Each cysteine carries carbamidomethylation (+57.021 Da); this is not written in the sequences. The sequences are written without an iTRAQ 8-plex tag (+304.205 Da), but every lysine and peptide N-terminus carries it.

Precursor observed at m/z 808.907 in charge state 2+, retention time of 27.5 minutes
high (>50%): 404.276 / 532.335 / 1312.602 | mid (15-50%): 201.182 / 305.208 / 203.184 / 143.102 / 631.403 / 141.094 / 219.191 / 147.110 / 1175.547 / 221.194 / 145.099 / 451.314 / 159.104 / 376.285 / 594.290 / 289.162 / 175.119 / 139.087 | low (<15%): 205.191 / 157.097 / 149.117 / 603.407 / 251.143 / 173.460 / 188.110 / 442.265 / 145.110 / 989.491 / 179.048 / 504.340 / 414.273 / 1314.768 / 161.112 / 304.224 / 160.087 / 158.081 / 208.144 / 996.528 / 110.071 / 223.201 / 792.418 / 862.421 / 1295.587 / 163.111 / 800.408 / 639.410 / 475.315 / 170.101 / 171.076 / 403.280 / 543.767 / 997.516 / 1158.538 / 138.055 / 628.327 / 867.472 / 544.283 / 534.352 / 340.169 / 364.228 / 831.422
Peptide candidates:
1) HGESAWNLENR: 0.90
Mods: only the fixed ones
Theoretical neutral mass: 1615.8010 Da
Matched intensity: 12%
Bonds covered: 6 of 10
Source protein: Phosphoglycerate mutase (PGAM1, A0A8D0Z3F2)
Organism: Sus scrofa
Observed mass: 1615.799 Da
Stretches of unproven order: G2-E3, S4-A5, W6-N7, L8-E9
Ions assigned:
  110.071 imm. H
  175.119 y(1)
  289.162 y(2)
  414.273 a(1)
  442.265 b(1)
  543.767 b(7)^2+
  628.327 b(3)
  800.408 precursor-17^2+
  831.422 y(6)
  989.491 y(8)
  1158.538 y(10)-17
  1175.547 y(10)

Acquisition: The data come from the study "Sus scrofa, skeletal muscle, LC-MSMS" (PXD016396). Organism(s): Sus scrofa domesticus. Proteins were digested with trypsin. MS/MS on Orbitrap Fusion, fragmentation by HCD.